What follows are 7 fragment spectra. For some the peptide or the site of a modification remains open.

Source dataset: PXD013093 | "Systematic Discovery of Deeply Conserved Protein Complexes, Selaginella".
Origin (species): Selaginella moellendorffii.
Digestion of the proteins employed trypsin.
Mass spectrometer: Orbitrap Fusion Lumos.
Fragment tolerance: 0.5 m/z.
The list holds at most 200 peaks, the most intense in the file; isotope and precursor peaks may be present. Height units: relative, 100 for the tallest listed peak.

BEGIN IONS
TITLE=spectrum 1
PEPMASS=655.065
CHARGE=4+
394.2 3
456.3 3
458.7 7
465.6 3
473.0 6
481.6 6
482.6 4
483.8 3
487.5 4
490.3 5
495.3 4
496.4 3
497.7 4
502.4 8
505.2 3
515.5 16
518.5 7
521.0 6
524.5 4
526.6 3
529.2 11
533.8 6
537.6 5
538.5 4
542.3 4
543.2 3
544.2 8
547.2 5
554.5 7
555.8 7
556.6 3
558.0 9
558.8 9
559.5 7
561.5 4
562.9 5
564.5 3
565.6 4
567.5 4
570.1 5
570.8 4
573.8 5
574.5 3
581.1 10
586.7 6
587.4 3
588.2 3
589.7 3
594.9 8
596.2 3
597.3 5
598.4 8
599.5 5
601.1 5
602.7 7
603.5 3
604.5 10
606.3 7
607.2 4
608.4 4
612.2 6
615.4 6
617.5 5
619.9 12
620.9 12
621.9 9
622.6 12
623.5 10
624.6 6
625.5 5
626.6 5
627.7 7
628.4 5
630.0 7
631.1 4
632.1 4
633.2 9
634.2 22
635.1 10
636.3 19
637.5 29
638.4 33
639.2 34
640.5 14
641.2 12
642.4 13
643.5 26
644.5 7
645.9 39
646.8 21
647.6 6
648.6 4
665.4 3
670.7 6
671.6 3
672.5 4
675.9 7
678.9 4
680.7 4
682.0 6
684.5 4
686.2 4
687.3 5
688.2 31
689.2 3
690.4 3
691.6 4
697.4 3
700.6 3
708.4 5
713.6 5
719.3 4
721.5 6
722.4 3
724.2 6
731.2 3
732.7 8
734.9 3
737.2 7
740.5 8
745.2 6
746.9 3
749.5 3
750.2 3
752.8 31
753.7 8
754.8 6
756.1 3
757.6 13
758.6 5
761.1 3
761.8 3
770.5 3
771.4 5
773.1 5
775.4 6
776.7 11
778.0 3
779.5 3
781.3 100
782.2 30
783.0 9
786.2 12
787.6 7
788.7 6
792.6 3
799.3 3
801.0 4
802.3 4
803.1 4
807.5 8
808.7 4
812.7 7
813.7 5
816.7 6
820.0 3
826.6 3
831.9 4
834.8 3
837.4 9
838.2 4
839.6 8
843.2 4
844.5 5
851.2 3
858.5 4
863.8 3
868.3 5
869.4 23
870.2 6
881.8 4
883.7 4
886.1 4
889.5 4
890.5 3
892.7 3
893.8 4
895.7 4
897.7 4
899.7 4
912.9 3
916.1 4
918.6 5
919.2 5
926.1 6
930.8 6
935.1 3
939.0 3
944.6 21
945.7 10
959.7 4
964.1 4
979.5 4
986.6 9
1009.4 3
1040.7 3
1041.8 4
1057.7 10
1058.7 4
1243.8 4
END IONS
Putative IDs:
  DMM[Oxidation]HSYYIGEVDSATLPAKPTFK - 50%
  DM[Oxidation]MHSYYIGEVDSATLPAKPTFK - 40%
Fragment ions, assuming the first: 781.3 (b6 or y15++); 638.4 (y12++); 688.2 (y13++); 752.8 (y14++); 622.6 (b10++); 529.2 (b8++); 581.1 (y11++); 837.4 (y16++); 558.0 (b9++)

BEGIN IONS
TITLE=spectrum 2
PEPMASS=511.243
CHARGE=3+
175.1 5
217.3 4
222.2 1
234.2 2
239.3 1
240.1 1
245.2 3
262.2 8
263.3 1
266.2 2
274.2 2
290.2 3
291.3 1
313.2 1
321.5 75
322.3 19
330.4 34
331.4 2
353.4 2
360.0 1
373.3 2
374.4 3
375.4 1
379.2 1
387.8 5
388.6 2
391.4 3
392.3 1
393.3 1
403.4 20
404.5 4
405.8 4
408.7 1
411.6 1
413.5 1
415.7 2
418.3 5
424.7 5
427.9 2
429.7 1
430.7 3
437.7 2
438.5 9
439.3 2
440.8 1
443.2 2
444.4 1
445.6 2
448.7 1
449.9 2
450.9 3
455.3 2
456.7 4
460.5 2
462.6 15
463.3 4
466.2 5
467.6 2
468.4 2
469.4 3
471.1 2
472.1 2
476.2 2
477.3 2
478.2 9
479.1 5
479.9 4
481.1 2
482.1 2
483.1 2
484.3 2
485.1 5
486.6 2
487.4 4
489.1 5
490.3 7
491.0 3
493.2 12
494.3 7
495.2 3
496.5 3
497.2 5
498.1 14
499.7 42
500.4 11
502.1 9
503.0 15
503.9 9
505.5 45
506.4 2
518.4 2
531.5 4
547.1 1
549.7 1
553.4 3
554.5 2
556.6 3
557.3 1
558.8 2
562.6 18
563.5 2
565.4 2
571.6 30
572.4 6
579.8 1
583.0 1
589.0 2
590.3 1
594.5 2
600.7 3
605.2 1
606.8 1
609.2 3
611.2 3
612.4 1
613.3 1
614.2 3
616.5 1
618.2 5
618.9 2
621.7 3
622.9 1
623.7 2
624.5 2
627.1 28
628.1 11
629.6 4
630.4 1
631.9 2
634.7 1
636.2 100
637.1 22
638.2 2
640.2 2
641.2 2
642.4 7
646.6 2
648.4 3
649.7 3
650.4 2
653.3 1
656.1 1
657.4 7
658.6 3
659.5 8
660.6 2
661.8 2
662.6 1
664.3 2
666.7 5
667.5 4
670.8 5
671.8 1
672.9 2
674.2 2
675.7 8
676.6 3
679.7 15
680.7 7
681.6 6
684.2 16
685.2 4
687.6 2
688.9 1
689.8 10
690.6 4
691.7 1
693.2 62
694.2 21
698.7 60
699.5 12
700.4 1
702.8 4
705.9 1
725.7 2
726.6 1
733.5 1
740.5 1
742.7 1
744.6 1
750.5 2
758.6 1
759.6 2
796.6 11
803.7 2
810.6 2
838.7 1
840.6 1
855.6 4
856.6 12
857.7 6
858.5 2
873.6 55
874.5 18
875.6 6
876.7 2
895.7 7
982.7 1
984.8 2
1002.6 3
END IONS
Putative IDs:
  FNEEHTDQKLDR - 99%
Molecular formula: C64H98N20O24
Intensity explained: 35%
Fragment ions: 636.2 (y10++); 693.2 (y11++); 873.6 (b7); 505.5 (parent-H2O+++); 330.4 (y5++); 571.6 (y9++); 403.4 (y3); 874.5 (b7 isotope); 679.7 (b11++); 462.6 (y11+++); 438.5 (y7++); 502.1 (b4-H2O); 659.5 (y5); 262.2 (b2); 657.4 (b5); 175.1 (y1); 404.5 (y3 isotope); 290.2 (y2); 660.6 (y5 isotope)

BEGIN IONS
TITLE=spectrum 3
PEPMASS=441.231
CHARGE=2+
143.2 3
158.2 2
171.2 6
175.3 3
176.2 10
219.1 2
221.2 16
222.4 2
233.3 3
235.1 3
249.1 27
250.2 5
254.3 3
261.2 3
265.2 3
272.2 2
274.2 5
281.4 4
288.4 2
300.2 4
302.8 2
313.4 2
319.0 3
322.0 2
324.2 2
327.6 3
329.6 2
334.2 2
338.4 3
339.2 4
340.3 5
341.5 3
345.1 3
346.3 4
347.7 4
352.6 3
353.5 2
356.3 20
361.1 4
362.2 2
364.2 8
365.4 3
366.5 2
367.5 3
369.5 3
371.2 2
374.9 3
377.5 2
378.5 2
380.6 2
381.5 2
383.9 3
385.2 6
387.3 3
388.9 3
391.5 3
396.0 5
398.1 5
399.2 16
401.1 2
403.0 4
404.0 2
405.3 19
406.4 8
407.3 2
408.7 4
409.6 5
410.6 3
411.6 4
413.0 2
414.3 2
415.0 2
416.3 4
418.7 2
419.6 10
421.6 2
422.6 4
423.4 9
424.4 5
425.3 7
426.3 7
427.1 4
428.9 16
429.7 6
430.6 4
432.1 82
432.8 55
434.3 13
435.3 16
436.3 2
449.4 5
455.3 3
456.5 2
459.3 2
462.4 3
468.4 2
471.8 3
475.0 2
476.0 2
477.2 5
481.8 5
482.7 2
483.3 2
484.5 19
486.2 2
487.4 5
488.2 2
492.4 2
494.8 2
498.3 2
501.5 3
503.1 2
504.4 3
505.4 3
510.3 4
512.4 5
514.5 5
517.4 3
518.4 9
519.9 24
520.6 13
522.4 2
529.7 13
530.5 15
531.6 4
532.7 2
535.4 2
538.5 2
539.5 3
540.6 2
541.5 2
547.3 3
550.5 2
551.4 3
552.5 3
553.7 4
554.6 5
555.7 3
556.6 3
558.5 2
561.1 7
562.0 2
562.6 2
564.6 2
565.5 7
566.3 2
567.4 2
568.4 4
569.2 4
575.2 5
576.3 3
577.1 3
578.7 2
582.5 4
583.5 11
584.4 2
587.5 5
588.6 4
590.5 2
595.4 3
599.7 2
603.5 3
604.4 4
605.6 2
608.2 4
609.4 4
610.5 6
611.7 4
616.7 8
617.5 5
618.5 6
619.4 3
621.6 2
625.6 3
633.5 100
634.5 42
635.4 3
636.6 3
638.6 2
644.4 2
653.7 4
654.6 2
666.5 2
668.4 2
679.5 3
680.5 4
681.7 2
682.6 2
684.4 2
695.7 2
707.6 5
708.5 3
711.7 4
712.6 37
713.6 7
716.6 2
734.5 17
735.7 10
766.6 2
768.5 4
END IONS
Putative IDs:
  FTDLMVR - 99%
Molecular formula: C39H64N10O11S
Intensity explained: 28%
Fragment ions: 633.5 (y5); 432.1 (parent-H2O++); 634.5 (y5 isotope); 249.1 (b2); 405.3 (y3); 734.5 (y6); 221.2 (a2); 735.7 (y6 isotope); 518.4 (y4); 364.2 (b3); 274.2 (y2); 175.3 (y1)

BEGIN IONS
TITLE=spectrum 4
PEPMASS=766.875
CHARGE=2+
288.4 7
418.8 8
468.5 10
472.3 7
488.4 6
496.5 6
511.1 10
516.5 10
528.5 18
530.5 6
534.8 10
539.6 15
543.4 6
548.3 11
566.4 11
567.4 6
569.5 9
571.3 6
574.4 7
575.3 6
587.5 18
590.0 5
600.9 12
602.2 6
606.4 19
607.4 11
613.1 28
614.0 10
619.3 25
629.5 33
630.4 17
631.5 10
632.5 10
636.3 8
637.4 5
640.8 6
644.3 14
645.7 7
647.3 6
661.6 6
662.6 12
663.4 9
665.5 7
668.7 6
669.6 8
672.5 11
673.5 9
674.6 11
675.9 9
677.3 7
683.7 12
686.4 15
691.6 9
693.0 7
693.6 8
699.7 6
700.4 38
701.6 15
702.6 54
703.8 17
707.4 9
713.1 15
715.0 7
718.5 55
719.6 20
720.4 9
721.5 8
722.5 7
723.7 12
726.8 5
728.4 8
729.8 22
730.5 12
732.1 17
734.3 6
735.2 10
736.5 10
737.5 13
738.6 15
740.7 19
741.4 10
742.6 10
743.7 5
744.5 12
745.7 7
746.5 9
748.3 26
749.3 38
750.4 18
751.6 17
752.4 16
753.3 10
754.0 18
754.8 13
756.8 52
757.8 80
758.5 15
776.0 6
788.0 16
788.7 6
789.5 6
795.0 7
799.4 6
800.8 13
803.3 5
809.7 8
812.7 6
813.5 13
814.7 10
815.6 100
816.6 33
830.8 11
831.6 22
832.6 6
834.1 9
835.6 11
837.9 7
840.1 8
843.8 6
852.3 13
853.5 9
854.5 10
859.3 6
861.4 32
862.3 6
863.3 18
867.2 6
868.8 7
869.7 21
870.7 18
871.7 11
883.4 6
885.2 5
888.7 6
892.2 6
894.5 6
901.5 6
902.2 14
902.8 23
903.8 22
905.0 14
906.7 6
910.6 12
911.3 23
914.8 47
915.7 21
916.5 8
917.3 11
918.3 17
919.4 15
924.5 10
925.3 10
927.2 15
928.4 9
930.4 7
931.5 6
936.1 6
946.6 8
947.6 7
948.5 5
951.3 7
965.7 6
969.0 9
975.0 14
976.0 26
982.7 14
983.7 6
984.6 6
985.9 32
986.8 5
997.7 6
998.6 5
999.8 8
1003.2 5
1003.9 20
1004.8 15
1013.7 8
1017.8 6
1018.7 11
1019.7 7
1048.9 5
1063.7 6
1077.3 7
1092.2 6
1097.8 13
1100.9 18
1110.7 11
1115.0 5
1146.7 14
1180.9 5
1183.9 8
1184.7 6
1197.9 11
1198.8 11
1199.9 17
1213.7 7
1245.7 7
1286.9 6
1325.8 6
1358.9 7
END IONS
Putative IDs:
  MDWDAVIDAEVLR - 99%
Molecular formula: C67H105N17O22S
Intensity explained: 27%
Fragment ions: 815.6 (y7); 757.8 (parent-H2O++); 718.5 (b6); 702.6 (y6); 914.8 (y8); 700.4 (b6-H2O); 816.6 (y7 isotope); 985.9 (y9); 619.3 (b5); 831.6 (b7); 915.7 (y8 isotope); 719.6 (b6 isotope); 587.5 (y5); 1100.9 (y10); 703.8 (y6 isotope); 701.6 (b6-H2O isotope); 1146.7 (b10); 813.5 (b7-H2O); 548.3 (b4); 516.5 (y4); 946.6 (b8); 288.4 (y2); 1245.7 (b11); 1358.9 (b12); 1286.9 (y11); 530.5 (b4-H2O); 832.6 (b7 isotope); 986.8 (y9 isotope)

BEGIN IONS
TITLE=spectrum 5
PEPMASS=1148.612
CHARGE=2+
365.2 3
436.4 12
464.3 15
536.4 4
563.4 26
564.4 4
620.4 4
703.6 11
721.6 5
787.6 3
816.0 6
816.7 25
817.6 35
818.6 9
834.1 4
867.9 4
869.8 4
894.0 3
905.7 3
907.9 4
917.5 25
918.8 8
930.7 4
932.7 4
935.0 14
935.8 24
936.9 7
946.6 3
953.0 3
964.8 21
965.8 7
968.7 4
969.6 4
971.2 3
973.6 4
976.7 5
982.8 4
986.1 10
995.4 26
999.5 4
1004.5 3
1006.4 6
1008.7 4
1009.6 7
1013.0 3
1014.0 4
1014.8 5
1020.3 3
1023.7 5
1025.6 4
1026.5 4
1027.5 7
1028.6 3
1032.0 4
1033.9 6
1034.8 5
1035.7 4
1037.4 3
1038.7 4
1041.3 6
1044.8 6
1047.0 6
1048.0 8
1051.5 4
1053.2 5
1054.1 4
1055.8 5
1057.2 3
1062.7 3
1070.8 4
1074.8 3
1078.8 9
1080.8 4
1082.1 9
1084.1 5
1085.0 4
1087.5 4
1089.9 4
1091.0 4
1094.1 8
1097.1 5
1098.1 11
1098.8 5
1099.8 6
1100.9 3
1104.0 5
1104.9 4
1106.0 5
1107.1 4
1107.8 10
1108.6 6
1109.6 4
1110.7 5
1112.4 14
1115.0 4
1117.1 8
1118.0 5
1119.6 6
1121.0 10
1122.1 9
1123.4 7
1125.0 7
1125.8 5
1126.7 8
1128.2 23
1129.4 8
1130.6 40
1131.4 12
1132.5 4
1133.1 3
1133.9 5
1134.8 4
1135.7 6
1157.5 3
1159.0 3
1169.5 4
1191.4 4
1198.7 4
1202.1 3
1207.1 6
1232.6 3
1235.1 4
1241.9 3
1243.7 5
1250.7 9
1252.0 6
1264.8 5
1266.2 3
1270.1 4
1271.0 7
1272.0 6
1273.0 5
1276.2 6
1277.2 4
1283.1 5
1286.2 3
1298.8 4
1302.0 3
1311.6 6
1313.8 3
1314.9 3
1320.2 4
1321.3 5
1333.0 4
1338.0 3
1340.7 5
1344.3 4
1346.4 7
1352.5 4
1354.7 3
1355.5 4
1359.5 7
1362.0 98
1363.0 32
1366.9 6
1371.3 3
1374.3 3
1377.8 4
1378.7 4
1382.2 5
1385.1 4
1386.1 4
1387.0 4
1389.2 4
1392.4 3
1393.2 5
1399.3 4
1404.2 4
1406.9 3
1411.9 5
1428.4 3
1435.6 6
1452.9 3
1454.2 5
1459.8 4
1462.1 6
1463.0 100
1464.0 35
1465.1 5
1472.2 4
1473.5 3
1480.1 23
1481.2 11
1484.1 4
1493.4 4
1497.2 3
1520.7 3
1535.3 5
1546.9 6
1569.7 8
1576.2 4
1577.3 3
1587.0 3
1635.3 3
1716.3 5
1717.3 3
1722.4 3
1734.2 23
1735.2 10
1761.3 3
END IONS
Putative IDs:
  [Gln->pyro-Glu]-QPVGVVGTITPWNFPLAM[Oxidation]ITR - 99%
Molecular formula: C107H166N26O28S
Intensity explained: 40%
Fragment ions: 1463.0 (y12); 1362.0 (y11); 817.6 (y7); 1464.0 (y12 isotope); 1363.0 (y11 isotope); 995.4 (y18++); 563.4 (b6); 816.7 (b9-H2O); 935.8 (b10); 1734.2 (y15); 1480.1 (b14); 964.8 (y8); 464.3 (b5); 436.4 (a5); 703.6 (b8-H2O or y6-NH3); 1481.2 (b14 isotope); 1735.2 (y15 isotope); 818.6 (y7 isotope); 1078.8 (y9); 918.8 (b10-NH3); 965.8 (y8 isotope); 936.9 (b10 isotope); 1014.8 (b11-H2O); 721.6 (b8); 564.4 (b6 isotope); 1333.0 (b13); 1761.3 (b17); 1314.9 (b13-H2O)

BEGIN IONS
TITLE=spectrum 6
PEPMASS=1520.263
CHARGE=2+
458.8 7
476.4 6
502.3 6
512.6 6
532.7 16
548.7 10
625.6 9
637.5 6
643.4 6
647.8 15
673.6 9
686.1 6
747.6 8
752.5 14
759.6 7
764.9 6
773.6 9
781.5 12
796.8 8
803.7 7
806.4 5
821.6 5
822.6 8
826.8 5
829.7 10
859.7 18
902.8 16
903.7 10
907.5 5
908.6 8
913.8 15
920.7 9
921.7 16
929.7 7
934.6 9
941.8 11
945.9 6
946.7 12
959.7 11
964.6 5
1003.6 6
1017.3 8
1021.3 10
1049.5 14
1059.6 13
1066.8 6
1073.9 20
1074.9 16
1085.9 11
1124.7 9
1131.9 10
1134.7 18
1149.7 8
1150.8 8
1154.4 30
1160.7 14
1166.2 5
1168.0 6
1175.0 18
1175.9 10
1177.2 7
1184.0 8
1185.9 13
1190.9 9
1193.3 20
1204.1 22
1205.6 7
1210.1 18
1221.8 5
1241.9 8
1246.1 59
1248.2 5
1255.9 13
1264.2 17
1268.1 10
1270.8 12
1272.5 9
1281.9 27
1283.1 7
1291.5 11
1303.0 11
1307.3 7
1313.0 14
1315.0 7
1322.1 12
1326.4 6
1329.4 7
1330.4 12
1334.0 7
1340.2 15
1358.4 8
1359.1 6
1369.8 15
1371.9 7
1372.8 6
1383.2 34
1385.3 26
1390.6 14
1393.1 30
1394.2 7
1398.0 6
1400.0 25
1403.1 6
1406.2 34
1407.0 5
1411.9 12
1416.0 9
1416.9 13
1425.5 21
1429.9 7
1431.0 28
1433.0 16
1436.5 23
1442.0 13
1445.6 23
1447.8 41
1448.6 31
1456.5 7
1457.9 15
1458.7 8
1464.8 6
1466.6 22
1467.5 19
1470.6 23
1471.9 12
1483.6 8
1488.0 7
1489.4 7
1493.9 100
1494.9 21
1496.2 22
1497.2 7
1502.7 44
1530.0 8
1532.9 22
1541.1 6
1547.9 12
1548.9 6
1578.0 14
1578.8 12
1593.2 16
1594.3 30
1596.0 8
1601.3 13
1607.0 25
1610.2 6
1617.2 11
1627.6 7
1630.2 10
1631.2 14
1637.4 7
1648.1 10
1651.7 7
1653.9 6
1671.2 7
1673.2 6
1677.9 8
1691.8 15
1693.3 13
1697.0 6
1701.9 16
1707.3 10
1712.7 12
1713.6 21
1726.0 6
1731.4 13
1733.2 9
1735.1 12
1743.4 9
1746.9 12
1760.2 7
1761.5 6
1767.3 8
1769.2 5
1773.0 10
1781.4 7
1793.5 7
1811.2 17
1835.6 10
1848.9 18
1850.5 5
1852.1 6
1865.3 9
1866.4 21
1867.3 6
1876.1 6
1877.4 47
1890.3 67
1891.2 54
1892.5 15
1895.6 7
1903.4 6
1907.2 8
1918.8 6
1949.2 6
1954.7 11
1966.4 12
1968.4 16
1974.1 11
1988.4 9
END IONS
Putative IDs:
  EIFQFVGVDDPSLVTFATDVLEEAQAAK - 90%
Molecular formula: C138H211N31O46
Intensity explained: 25%
Fragment ions: 1493.9 (y14); 1890.3 (y18); 1246.1 (y12); 1891.2 (y18 isotope); 1447.8 (b13); 1448.6 (b13 isotope); 1393.1 (y13); 1431.0 (b13-NH3); 1494.9 (y14 isotope); 1866.4 (b17); 1073.9 (y10); 859.7 (y8); 1175.0 (y11); 1074.9 (y10 isotope); 902.8 (b8-H2O); 1593.2 (y15); 1648.1 (b15); 1175.9 (y11 isotope); 920.7 (b8); 747.6 (b6-NH3 or y14++); 1530.0 (b14-NH3); 803.7 (b7-H2O); 1429.9 (b13-H2O); 1394.2 (y13 isotope); 1867.3 (b17 isotope); 1949.2 (b18-H2O); 637.5 (a5); 821.6 (b7)

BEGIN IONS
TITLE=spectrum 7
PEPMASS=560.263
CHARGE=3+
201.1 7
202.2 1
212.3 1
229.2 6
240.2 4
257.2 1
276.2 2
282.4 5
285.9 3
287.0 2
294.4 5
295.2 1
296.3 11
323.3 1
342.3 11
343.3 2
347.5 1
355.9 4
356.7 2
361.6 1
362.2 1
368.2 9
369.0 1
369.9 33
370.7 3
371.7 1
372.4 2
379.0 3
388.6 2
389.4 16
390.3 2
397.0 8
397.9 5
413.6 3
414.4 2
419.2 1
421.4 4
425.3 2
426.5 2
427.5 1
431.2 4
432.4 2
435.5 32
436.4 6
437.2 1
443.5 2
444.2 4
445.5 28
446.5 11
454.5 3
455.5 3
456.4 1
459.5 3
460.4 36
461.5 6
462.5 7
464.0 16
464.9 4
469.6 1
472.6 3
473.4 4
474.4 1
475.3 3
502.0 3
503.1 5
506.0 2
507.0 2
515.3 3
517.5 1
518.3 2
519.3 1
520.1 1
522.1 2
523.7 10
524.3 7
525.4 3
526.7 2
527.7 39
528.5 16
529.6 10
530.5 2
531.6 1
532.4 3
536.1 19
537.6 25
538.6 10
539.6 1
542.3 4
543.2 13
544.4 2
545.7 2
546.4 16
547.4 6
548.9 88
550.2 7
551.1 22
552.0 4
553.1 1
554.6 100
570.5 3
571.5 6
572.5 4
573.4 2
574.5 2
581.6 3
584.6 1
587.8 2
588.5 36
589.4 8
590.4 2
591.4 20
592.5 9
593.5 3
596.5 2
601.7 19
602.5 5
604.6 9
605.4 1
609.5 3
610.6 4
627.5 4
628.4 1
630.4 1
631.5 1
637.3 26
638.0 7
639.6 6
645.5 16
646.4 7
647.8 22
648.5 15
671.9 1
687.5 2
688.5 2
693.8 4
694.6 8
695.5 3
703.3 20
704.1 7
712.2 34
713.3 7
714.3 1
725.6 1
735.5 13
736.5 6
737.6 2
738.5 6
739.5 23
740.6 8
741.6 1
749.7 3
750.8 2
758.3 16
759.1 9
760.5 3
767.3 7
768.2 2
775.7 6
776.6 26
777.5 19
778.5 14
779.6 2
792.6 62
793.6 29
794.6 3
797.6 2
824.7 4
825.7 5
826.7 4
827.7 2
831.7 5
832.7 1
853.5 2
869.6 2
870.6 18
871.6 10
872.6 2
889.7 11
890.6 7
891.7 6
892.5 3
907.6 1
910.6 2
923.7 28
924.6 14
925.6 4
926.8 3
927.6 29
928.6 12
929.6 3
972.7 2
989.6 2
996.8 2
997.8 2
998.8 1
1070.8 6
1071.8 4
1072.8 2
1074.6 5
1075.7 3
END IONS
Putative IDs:
  QQQSHFMGFQANQK - 99%
Molecular formula: C72H107N23O22S
Intensity explained: 38%
Fragment ions: 554.6 (parent-H2O+++); 792.6 (y7); 460.4 (y4); 588.5 (y5); 712.2 (y12++); 435.5 (b7-H2O++); 793.6 (y7 isotope); 923.7 (y8); 537.6 (b9-H2O++); 739.5 (b6-NH3); 703.3 (b12++ or y12-H2O++); 591.4 (b5-H2O); 536.1 (y9++); 601.7 (b10-H2O++); 464.0 (b8-H2O++); 546.4 (b9++); 389.4 (y3); 924.6 (y8 isotope); 735.5 (y6); 592.5 (b5-H2O isotope); 368.2 (b3-NH3 or y6++); 604.6 (y10++); 589.4 (y5 isotope); 740.6 (b6-NH3 isotope); 736.5 (y6 isotope); 461.5 (y4 isotope); 609.5 (b5); 390.3 (y3 isotope)